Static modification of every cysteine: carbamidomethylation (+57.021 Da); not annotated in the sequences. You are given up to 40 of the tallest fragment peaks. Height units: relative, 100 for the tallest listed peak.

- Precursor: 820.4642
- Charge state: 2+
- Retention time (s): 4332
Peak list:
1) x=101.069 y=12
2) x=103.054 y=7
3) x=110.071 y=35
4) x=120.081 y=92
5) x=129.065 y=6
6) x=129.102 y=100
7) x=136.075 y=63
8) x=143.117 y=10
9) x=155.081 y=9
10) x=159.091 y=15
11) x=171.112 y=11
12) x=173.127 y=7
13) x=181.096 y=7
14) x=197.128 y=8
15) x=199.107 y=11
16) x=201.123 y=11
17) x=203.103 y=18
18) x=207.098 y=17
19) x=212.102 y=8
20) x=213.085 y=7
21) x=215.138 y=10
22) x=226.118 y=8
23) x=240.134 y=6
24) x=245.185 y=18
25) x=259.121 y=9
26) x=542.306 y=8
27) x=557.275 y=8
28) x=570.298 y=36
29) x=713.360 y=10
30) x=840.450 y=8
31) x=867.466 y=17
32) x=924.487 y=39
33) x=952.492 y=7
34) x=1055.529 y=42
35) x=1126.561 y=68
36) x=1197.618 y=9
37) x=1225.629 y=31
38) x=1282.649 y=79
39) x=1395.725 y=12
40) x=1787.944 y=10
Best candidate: RQDGIPTVGMAVGILL (confidence 99%)
Elemental formula: C72H126N20O21S
Intensity explained: 42%
Backbone bonds with an ion: 8 of 15
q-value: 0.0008
Taxon: Mus musculus
Observed mass: 1638.914 Da
Order not shown by the fragments: R1-I5, P6-V8
Fragment annotation:
| m/z | ion |
|---|---|
| 1282.65 | b13 |
| 1126.56 | b11 |
| 1055.53 | b10 |
| 924.49 | b9 |
| 570.30 | b5 |
| 1225.63 | b12 |
| 245.19 | y2 |
| 867.47 | b8 |
| 101.07 | imm Q |
| 1395.73 | b14 |
| 542.31 | a5 |
| 557.28 | int PTVGMA |

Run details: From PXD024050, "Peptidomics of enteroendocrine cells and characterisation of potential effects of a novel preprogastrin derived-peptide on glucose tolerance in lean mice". The sample analysed here came from Mus musculus. Undigested sample; no protease applied. The mass spectrometer used for acquisition was Q Exactive.